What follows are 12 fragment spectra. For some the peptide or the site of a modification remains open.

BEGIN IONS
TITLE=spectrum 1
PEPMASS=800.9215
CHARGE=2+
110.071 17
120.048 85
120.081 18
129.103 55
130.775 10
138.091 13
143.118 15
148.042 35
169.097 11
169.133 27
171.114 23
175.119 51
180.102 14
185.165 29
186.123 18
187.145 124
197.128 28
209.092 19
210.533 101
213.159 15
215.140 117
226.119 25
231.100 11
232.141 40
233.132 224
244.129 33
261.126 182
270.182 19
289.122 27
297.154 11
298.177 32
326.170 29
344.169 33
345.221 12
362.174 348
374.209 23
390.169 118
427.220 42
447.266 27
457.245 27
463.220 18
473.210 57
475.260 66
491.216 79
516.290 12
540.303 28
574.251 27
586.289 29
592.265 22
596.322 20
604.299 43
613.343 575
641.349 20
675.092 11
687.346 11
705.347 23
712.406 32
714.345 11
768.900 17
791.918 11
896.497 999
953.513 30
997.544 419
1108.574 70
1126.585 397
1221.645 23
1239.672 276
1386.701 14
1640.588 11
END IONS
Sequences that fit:
- TLM[Oxidation]IETPSVPGNLGR: firm, 99%
PTMs: oxidation on M3 | Chemical formula: C68H117N19O23S | Share of listed intensity explained: 83% | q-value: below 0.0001
Annotated peaks: 896.497 -> y9, 613.343 -> y6, 997.544 -> y10, 1126.585 -> y11, 362.174 -> b3, 1239.672 -> y12, 233.132 -> int(LM[Oxidation]-CO), 261.126 -> int(LM[Oxidation]), 187.145 -> a2, 390.169 -> int(M[Oxidation]IE), 215.140 -> b2, 491.216 -> int(M[Oxidation]IET), 1108.574 -> y11-H2O, 475.260 -> b4, 175.119 -> y1, 604.299 -> b5, 232.141 -> y2, 712.406 -> y7, 298.177 -> b3-CH4SO, 586.289 -> b5-H2O, 197.128 -> b2-H2O, 540.303 -> b5-CH4SO, 447.266 -> a4, 457.245 -> b4-H2O, 374.209 -> int(LM[Oxidation]I), 705.347 -> b6, 171.114 -> int(LG), 641.349 -> b6-CH4SO, 143.118 -> int(LG-CO), 1386.701 -> y13, 516.290 -> y5, 345.221 -> y3, 791.918 -> precursor-H2O^2, 231.100 -> int(ET), 687.346 -> b6-H2O

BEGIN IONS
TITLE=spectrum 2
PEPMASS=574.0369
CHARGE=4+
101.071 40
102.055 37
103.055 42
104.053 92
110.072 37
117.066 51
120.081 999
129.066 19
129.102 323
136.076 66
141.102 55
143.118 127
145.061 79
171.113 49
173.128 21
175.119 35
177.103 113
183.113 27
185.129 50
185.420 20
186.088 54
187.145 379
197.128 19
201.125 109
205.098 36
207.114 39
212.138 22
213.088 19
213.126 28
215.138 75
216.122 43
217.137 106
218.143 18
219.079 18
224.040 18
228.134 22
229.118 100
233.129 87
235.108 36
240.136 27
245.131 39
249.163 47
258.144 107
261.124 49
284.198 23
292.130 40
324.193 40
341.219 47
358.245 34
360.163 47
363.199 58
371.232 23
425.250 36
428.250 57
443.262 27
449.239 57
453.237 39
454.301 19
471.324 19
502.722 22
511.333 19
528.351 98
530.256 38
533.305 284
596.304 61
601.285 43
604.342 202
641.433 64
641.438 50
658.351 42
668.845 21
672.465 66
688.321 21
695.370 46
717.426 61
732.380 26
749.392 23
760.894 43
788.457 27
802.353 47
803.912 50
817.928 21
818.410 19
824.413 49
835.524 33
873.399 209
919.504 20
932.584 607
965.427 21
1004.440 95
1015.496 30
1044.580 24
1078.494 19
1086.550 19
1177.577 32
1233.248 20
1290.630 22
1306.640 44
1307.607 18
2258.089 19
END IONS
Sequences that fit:
- RNAMGASNAMIAADMALAGITSR: firm, 99%
PTMs: none | Chemical formula: C92H161N31O31S3 | Share of listed intensity explained: 17% | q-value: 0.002
Annotated peaks: 533.305 -> y5, 873.399 -> b9, 604.342 -> y6, 1004.440 -> b10, 104.053 -> imm. M, 717.426 -> y7, 363.199 -> y3, 601.285 -> b6, 530.256 -> b5, 175.119 -> y1, 788.457 -> y8, 502.722 -> b10^2, 688.321 -> b7, 919.504 -> y9

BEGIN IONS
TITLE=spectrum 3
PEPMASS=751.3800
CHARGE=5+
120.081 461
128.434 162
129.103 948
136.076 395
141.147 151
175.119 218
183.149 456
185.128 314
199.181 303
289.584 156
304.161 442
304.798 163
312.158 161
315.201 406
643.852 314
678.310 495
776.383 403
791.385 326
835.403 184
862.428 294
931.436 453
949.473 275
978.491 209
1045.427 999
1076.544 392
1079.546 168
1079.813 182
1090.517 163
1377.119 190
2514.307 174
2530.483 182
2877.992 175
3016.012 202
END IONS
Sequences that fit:
- KDYEAALASLAALKEPIDAYFDHTMVIADNESLK: tentative, 60%
- something unlisted: tentative, 40%
Annotated peaks: 129.103 -> y1-H2O, 678.310 -> b6, 120.081 -> imm. F, 931.436 -> b9-H2O, 776.383 -> y7, 136.076 -> imm. Y, 791.385 -> b7, 862.428 -> b8, 949.473 -> b9

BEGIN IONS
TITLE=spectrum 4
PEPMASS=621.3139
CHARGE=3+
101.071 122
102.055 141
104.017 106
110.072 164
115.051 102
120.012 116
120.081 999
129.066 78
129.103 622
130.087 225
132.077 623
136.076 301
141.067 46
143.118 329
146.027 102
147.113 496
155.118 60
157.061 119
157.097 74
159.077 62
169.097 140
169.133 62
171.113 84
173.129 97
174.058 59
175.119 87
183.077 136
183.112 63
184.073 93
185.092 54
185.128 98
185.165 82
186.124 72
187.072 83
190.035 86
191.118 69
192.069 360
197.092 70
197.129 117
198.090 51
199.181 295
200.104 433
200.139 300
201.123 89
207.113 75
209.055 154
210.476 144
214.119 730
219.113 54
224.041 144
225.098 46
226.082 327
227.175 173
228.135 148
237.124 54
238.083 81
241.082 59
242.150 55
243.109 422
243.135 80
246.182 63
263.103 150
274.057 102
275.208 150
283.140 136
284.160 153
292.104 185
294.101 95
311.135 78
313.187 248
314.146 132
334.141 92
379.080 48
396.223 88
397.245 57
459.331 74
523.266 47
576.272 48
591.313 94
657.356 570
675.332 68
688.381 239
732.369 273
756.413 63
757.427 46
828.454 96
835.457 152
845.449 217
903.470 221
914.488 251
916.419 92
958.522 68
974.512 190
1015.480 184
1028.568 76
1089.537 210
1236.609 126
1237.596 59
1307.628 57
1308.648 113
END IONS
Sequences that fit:
- NQAQLAFDAGEEELAKK: firm, 99%
PTMs: none | Chemical formula: C80H128N22O29 | Share of listed intensity explained: 31% | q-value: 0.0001
Annotated peaks: 120.081 -> imm. F, 129.103 -> y1-H2O, 147.113 -> y1, 243.109 -> b2, 226.082 -> b2-NH3, 313.187 -> int(AQL), 130.087 -> y1-NH3, 903.470 -> y8, 1089.537 -> y10, 974.512 -> y9, 275.208 -> y2, 102.055 -> imm. E, 314.146 -> b3, 1236.609 -> y11, 101.071 -> imm. Q, 828.454 -> y7-H2O, 334.141 -> int(AFD), 459.331 -> y4, 1307.628 -> y12, 225.098 -> b2-H2O

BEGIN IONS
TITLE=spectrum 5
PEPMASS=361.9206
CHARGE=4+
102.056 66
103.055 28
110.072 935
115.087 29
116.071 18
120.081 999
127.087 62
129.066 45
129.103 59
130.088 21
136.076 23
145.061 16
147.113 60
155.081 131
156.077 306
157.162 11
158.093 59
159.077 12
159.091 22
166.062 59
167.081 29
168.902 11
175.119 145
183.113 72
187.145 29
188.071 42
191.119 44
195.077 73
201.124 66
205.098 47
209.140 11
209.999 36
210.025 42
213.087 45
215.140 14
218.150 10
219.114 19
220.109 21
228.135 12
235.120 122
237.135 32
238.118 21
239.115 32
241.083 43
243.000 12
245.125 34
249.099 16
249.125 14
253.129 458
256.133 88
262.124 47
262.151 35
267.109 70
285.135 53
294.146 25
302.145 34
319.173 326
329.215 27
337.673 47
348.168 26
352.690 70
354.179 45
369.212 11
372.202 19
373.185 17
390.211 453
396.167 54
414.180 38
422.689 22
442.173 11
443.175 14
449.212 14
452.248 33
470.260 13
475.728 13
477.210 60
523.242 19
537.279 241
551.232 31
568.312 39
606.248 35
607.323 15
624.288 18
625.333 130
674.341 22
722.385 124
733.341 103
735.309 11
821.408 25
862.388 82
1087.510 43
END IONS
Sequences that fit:
- EEVHEFHFAGSR: firm, 99%
PTMs: none | Chemical formula: C64H89N19O20 | Share of listed intensity explained: 57% | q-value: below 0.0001
Annotated peaks: 120.081 -> imm. F, 110.072 -> imm. H, 390.211 -> y4, 319.173 -> y3, 537.279 -> y5, 175.119 -> y1, 267.109 -> int(HE), 102.056 -> a1, 477.210 -> b4-H2O, 158.093 -> y1-NH3, 396.167 -> int(HEF-H2O), 285.135 -> int(FH), 337.673 -> y6^2, 129.066 -> int(AG), 191.119 -> int(FA-CO), 241.083 -> b2-H2O, 1087.510 -> y9, 414.180 -> int(HEF), 606.248 -> b5-H2O, 262.151 -> y2, 245.125 -> y2-NH3, 302.145 -> y3-NH3, 237.135 -> int(VH), 239.115 -> int(HE-CO), 821.408 -> y7, 674.341 -> y6, 372.202 -> y4-H2O, 219.114 -> int(FA), 373.185 -> y4-NH3, 249.099 -> int(HE-H2O), 145.061 -> int(GS), 475.728 -> y8^2, 209.140 -> int(VH-CO)

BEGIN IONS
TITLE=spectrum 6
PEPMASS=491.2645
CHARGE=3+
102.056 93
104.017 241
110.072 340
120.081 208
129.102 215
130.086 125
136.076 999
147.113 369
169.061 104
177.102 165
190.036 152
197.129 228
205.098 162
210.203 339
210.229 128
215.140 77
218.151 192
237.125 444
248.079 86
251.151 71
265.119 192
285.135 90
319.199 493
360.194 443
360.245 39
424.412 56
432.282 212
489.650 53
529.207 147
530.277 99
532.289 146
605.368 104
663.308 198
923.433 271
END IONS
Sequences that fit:
- EGIIHFEDVITAK: good, 90%
PTMs: none | Chemical formula: C67H106N16O21 | Share of listed intensity explained: 41% | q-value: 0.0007
Annotated peaks: 319.199 -> y3, 147.113 -> y1, 110.072 -> imm. H, 923.433 -> b8-H2O, 129.102 -> y1-H2O, 432.282 -> y4, 120.081 -> imm. F, 218.151 -> y2, 529.207 -> int(HFED), 532.289 -> b5-H2O, 130.086 -> y1-NH3, 169.061 -> b2-H2O, 530.277 -> y9^2, 102.056 -> a1

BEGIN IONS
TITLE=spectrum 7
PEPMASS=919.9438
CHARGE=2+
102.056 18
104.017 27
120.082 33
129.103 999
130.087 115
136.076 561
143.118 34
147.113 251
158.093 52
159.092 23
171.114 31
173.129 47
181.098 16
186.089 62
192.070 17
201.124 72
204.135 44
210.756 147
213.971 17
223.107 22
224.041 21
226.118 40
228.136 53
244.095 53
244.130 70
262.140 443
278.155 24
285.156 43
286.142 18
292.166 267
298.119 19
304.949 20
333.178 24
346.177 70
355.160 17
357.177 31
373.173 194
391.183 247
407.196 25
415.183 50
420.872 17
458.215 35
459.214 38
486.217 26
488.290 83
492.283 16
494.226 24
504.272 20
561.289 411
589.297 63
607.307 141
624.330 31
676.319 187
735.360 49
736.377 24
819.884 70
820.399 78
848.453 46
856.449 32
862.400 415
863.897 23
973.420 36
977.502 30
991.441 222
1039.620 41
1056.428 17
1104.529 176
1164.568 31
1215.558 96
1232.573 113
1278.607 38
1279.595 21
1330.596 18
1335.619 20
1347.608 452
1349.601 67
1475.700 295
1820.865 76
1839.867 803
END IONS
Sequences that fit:
- LSYKDQLEWDGIEDK: firm, 99%
PTMs: none | Chemical formula: C82H123N19O29 | Share of listed intensity explained: 76% | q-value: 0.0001
Annotated peaks: 129.103 -> y1-H2O, 136.076 -> imm. Y, 1347.608 -> y11, 262.140 -> y2, 862.400 -> y7, 561.289 -> y5, 1475.700 -> y12, 292.166 -> int(YK), 147.113 -> y1, 391.183 -> y3, 991.441 -> y8, 373.173 -> y3-H2O, 676.319 -> y6, 1104.529 -> y9, 607.307 -> b5, 130.087 -> y1-NH3, 1232.573 -> y10, 1215.558 -> y10-NH3, 201.124 -> b2, 346.177 -> b3-H2O, 819.884 -> y13^2, 244.130 -> y2-H2O, 589.297 -> b5-H2O, 244.095 -> int(DQ), 415.183 -> int(DGIE), 735.360 -> b6, 173.129 -> a2, 848.453 -> b7, 1278.607 -> b10, 973.420 -> y8-H2O, 143.118 -> int(GI-CO), 171.114 -> int(GI), 357.177 -> int(DQL), 977.502 -> b8, 486.217 -> int(DQLE), 407.196 -> int(YKD), 494.226 -> int(SYKD), 159.092 -> imm. W, 504.272 -> y4, 1335.619 -> b11, 1330.596 -> y11-NH3, 102.056 -> imm. E, 286.142 -> int(DGI), 492.283 -> b4

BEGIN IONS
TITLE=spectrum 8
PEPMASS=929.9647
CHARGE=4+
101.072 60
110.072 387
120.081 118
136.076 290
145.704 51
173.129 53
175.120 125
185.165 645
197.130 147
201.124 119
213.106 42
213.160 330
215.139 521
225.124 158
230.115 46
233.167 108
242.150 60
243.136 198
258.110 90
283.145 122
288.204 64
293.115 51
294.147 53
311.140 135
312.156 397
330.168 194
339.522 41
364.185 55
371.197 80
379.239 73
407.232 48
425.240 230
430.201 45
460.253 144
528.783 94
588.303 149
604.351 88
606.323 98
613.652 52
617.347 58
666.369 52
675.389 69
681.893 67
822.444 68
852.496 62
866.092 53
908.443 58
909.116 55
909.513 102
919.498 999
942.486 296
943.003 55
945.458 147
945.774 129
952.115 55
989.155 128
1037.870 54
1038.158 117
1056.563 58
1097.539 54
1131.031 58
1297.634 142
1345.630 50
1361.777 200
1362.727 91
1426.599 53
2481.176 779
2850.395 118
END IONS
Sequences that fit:
- ELSLYFLQELGYDFDGGRLDETVHPFATTLNR: good, 90%
PTMs: none | Chemical formula: C169H250N42O53 | Share of listed intensity explained: 65% | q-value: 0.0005
Annotated peaks: 919.498 -> y8, 2481.176 -> y22, 215.139 -> a2, 312.156 -> b3-H2O, 110.072 -> imm. H, 942.486 -> y17^2, 136.076 -> imm. Y, 425.240 -> b4-H2O, 243.136 -> b2, 330.168 -> b3, 225.124 -> b2-H2O, 588.303 -> b5-H2O, 460.253 -> y8^2, 1297.634 -> y23^2, 311.140 -> int(YF), 175.120 -> y1, 283.145 -> int(YF-CO), 201.124 -> int(LS), 120.081 -> imm. F, 606.323 -> b5, 528.783 -> y9^2, 258.110 -> int(QE), 604.351 -> y5, 675.389 -> y6, 822.444 -> y7, 101.072 -> imm. Q, 242.150 -> int(LQ), 1131.031 -> y20^2, 1056.563 -> y9, 908.443 -> y24^3, 364.185 -> int(SLY), 173.129 -> int(LS-CO), 230.115 -> int(QE-CO)

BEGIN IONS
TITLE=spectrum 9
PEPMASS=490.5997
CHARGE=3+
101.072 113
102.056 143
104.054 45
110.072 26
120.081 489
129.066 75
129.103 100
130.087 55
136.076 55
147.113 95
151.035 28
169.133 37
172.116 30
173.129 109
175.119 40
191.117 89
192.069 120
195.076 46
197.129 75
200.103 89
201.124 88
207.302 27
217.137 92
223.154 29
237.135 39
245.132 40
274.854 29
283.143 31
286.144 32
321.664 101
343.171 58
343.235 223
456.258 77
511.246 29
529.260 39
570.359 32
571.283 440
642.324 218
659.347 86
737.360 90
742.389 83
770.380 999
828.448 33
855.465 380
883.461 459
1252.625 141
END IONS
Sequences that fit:
- TVEQAIEEGAVPVK: good, 90%
PTMs: none | Chemical formula: C64H108N16O23 | Share of listed intensity explained: 18% | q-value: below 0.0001
Annotated peaks: 343.235 -> y3, 102.056 -> imm. E, 101.072 -> imm. Q, 173.129 -> a2, 129.103 -> y1-H2O, 147.113 -> y1, 201.124 -> b2, 130.087 -> y1-NH3, 529.260 -> b5, 828.448 -> y8, 570.359 -> y6, 511.246 -> b5-H2O

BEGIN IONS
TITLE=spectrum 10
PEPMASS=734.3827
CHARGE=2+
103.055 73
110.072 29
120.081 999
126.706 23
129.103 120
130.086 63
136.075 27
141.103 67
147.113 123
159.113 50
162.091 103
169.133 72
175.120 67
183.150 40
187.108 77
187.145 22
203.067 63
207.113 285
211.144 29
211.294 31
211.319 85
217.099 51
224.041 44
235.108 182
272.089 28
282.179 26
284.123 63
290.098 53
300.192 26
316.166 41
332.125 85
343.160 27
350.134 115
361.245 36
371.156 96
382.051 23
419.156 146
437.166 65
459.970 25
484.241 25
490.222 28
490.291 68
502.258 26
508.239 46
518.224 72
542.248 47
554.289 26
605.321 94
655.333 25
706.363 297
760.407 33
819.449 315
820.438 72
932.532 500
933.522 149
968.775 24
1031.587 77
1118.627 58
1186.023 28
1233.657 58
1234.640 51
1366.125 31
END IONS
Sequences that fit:
- FSDSVLLTDETIK: firm, 99%
PTMs: none | Chemical formula: C65H106N14O24 | Share of listed intensity explained: 72% | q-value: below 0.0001
Annotated peaks: 120.081 -> imm. F, 932.532 -> y8, 819.449 -> y7, 706.363 -> y6, 207.113 -> a2, 235.108 -> b2, 419.156 -> b4-H2O, 147.113 -> y1, 129.103 -> y1-H2O, 350.134 -> b3, 605.321 -> y5, 332.125 -> b3-H2O, 187.108 -> int(SV), 1031.587 -> y9, 518.224 -> b5-H2O, 490.291 -> y4, 437.166 -> b4, 203.067 -> int(SD), 130.086 -> y1-NH3, 1233.657 -> y11, 1118.627 -> y10, 290.098 -> int(SDS), 217.099 -> b2-H2O, 159.113 -> int(SV-CO), 361.245 -> y3, 272.089 -> int(SDS-H2O), 282.179 -> int(SVL-H2O), 300.192 -> int(SVL)

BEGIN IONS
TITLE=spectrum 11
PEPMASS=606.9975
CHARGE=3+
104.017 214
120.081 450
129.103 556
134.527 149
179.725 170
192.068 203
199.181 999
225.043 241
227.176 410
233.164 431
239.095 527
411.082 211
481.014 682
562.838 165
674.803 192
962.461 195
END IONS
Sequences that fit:
- ILFIGDVVGSPGRDM[Oxidation]VK: tentative, 60%
- something unlisted: tentative, 40%
Annotated peaks: 199.181 -> a2, 129.103 -> y1-H2O, 120.081 -> imm. F, 227.176 -> b2, 962.461 -> y9

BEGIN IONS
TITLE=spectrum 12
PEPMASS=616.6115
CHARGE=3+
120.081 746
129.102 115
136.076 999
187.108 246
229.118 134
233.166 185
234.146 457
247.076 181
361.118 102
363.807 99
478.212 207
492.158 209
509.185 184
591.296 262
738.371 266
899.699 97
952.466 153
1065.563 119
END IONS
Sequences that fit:
- MDMNQYLDVFIDESK: firm, 99%
PTMs: none | Chemical formula: C80H122N18O28S2 | Share of listed intensity explained: 83% | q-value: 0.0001
Annotated peaks: 136.076 -> imm. Y, 120.081 -> imm. F, 234.146 -> y2, 738.371 -> y6, 591.296 -> y5, 492.158 -> b4, 478.212 -> y4, 247.076 -> b2, 952.466 -> y8, 229.118 -> int(LD), 1065.563 -> y9, 129.102 -> y1-H2O, 361.118 -> int(DMN)

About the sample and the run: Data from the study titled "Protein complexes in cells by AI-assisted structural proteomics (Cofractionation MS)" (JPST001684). The sample was prepared from Bacillus subtilis subsp. subtilis str. 168. Proteins were proteolysed with trypsin. Measured on Q Exactive.